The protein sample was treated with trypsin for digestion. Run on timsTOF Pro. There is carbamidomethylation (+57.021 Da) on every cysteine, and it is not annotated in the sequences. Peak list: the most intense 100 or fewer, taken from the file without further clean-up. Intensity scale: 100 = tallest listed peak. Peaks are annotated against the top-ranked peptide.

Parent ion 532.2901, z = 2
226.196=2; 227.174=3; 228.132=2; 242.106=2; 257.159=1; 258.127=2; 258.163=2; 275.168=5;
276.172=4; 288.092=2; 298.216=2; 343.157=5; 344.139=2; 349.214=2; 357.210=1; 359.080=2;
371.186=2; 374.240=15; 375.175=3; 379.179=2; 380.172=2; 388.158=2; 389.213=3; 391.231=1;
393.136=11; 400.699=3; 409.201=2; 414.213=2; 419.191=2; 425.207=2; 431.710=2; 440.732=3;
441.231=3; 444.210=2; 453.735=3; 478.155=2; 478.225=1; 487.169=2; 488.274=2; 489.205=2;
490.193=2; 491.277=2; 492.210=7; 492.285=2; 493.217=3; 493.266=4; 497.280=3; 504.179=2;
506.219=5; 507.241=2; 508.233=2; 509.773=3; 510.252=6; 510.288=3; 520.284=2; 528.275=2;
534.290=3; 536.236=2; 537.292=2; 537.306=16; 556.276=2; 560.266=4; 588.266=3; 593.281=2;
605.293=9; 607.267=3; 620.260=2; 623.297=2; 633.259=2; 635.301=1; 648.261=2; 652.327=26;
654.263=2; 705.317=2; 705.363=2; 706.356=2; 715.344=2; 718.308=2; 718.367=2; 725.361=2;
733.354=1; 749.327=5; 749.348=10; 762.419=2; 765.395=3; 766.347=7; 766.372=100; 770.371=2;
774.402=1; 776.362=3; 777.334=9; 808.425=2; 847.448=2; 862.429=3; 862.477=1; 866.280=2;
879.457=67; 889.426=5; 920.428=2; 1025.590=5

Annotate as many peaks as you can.
ion	m/z
y(6)	766.372
y(7)	879.457
y(5)	652.327
y(4)	537.306
y(3)	374.240
y(6)-NH3	749.348
int. NDYV	492.210
b(5)-NH3	510.252
y(2)	275.168
y(6)-NH3²⁺	375.175
y(7)-NH3	862.429
int. LI	227.174
int. NDYV 13C	493.217
int. IN	228.132
y(4)-NH3	520.284
b(3)	298.216
y(3)-NH3	357.210
y(5)-NH3	635.301
y(2)-H2O	257.159

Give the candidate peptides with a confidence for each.
ALINDYVQK [99%]

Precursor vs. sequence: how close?
Taking 532.2928 as the calculated m/z, the error equals -5.0 ppm.

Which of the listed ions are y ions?
y2, y3, y4, y5, y6 and y7.

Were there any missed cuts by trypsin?
None present.

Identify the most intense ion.
The annotation at m/z 766.372 is y(6), which stands for the last 6 residues (NDYVQK), charge 1+.